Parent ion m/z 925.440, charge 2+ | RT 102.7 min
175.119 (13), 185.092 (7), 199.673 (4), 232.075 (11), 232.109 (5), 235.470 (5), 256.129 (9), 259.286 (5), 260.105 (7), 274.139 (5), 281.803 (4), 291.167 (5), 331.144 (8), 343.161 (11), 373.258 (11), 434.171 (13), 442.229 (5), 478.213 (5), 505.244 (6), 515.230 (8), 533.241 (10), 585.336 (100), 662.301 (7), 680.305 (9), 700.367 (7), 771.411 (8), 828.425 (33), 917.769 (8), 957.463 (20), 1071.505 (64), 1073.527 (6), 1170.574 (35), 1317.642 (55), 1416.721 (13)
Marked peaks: 175.119 is y1, 373.258 is y3, 585.336 is y5, 700.367 is y6, 828.425 is y8, 957.463 is y9, 1071.505 is y10, 1170.574 is y11, 1317.642 is y12, 1416.721 is y13, 274.139 is b3, 434.171 is b4, 533.241 is b5, 680.305 is b6, 185.092 is b2-H2O, 256.129 is b3-H2O, 515.230 is b5-H2O, 662.301 is b6-H2O, 505.244 is a5, 232.075 is int. AC[Carbamidomethyl], 260.105 is int. C[Carbamidomethyl]V, 331.144 is int. AC[Carbamidomethyl]V, 343.161 is int. VNE, 478.213 is int. AC[Carbamidomethyl]VF
Ranking:
1. TTAC[Carbamidomethyl]VFVNEGADPDVVR [99%]
Mods: carbamidomethylation on C4
Molecular formula: C78H124N22O28S
Bond coverage: 11 of 16
Measured neutral mass: 1848.865 Da
Peptide ends: one end was not made by the enzyme

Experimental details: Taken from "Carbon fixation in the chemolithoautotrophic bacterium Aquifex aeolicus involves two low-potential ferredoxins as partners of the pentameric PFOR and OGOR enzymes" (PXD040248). Sampled organism(s): Aquifex aeolicus. Sample conditions: strain: VF5; material: cells; medium: SME mineral medium with thiosulfate under H2/CO2; time: late exponential phase; extract: total protein extract (5% SDS), S-Trap digestion. Proteolytic enzyme: trypsin. The measurements used Q Exactive as the mass spectrometer and HCD for fragmentation.